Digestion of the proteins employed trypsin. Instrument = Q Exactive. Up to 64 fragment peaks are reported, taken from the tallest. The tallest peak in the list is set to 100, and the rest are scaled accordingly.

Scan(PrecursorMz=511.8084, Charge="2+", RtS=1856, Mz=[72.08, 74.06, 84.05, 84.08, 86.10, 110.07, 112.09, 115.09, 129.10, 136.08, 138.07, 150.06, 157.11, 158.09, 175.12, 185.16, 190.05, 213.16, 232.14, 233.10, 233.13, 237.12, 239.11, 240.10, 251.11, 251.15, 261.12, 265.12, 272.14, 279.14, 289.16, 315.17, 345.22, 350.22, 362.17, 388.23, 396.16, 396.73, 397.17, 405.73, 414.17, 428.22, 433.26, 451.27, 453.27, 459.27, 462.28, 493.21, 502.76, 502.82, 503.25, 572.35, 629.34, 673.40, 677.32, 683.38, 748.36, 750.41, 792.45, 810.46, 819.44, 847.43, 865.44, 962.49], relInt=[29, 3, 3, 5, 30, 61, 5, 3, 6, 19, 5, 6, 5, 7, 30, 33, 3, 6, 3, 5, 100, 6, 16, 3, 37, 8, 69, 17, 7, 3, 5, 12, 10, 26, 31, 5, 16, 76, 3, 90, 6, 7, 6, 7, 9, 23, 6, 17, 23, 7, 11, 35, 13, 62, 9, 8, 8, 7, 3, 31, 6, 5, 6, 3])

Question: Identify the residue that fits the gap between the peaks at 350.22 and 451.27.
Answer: A residue mass of 101.05, that of threonine (T), matches the observed gap of 101.05.

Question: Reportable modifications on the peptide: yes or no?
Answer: The answer is no.

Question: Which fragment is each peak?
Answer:
175.12	y1
232.14	y2
289.16	y3
388.23	y4
459.27	y5
572.35	y6
673.40	y7
810.46	y8
405.73	y8 2+
462.28	y9 2+
213.16	b2
350.22	b3
451.27	b4
157.11	y1-H2O
158.09	y1-NH3
272.14	y3-NH3
792.45	y8-H2O
396.73	y8-H2O 2+
453.27	y9-H2O 2+
433.26	b4-H2O
185.16	a2
239.11	internal HT
251.15	internal IH
72.08	V immonium
74.06	T immonium
86.10	L/I immonium
110.07	H immonium
112.09	R-NH3 immonium

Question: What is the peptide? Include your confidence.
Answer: VIHTIAVGGR
Match probability: 99%